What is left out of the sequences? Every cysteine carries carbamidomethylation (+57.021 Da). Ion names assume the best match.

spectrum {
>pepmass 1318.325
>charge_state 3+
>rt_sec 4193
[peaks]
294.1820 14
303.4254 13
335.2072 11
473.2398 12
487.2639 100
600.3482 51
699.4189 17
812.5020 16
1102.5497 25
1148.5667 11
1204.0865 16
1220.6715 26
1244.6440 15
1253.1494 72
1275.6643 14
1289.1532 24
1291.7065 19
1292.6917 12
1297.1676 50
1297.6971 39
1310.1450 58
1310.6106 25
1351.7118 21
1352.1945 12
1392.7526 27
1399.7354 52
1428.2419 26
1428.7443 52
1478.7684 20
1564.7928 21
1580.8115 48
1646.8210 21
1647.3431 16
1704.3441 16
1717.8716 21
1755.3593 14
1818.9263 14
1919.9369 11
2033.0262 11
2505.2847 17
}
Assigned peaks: 487.2639 y4, 1253.1494 y23(2+), 1428.7443 y27(2+) isotope, 1399.7354 y26(2+), 600.3482 y5, 1580.8115 y15, 1392.7526 y13, 1428.2419 y27(2+), 1220.6715 y11, 1564.7928 y30(2+), 1717.8716 y16, 1478.7684 y28(2+), 1291.7065 y12, 2505.2847 y23, 699.4189 y6, 812.5020 y7, 1244.6440 y23-NH3(2+), 294.1820 int. PPV, 1818.9263 y17, 473.2398 int. PLFD
Peptide call: FLGQTDYGDTGPPVPLFDLTTHGMTAGSTYLVLPSQR [very likely]
Modified residues: none | Explained intensity: 60% | Cleavages seen: 15 of 36 | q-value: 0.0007 | Measured neutral mass: 3951.953 Da

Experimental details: This one is from Candidatus Nitrospira inopinata. Peptides were produced with trypsin as the protease. Acquisition details: instrument Q Exactive HF, fragmentation HCD.